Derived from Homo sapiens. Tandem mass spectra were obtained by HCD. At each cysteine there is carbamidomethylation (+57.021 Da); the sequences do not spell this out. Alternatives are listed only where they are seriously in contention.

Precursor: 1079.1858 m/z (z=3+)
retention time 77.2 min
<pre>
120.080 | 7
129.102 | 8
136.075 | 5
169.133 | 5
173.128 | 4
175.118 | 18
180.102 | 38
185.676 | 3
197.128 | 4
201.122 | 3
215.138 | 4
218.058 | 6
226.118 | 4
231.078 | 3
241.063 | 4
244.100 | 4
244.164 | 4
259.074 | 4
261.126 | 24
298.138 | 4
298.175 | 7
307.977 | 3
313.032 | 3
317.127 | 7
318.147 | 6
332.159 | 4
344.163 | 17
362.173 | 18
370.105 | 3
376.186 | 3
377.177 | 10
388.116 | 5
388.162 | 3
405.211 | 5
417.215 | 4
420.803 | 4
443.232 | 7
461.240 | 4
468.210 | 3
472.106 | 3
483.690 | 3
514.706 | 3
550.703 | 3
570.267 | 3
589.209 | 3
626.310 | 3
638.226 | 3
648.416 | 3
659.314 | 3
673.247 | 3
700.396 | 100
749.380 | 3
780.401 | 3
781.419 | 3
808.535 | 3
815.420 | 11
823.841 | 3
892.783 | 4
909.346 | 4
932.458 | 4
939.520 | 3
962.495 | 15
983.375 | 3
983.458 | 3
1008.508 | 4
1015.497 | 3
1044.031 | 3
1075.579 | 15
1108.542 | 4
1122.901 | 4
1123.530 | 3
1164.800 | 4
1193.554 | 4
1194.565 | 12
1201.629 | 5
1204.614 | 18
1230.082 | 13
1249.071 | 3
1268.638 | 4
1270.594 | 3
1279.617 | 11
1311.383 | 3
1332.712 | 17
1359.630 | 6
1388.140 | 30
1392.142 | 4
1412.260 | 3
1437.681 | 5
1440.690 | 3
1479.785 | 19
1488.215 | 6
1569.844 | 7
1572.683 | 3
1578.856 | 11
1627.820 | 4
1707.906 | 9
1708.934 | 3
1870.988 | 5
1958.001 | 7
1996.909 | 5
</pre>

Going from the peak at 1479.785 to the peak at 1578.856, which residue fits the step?
The separation is 99.071, consistent with valine (V) at residue mass 99.068.

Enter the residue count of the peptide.
Residue count: 28.

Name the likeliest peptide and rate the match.
IM(+15.99)TVGCVAGDEESYEVFKELFDPIISDR
Confidence in the match: high

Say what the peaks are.
700.396  y6
1388.140  y24++
261.126  b2
1479.785  y12
175.118  y1
362.173  b3
1204.614  y10
1332.712  y11
344.163  b3-H2O
962.495  y8
1075.579  y9
1230.082  y21++
1194.565  y20++
815.420  y7
1279.617  y22++
1578.856  y13
377.177  y3
1707.906  y14
317.127  internal VGC
120.080  imm F
298.175  b3-CH4SO
443.232  b4-H2O
1958.001  y16
1359.630  y23++
1488.215  y26++
218.058  internal GC
405.211  internal FKE
136.075  imm Y
1437.681  y25++
461.240  b4
173.128  internal TV-CO
197.128  b2-CH4SO
1108.542  y18++
1044.031  y17++
201.122  internal TV
376.186  internal EVF
781.419  y13-NH3++
388.162  internal GCVA

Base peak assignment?
At m/z 700.396 the ion is y6, which denotes the last 6 residues (PIISDR), charge 1+.

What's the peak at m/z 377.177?
m/z 377.177 represents y3, namely the last 3 residues (SDR), charge 1+.

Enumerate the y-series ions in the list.
y1, y3, y6, y7, y8, y9, y10, y11, y12, y13, y14, y16, y17, y18, y20, y21, y22, y23, y24, y25 and y26.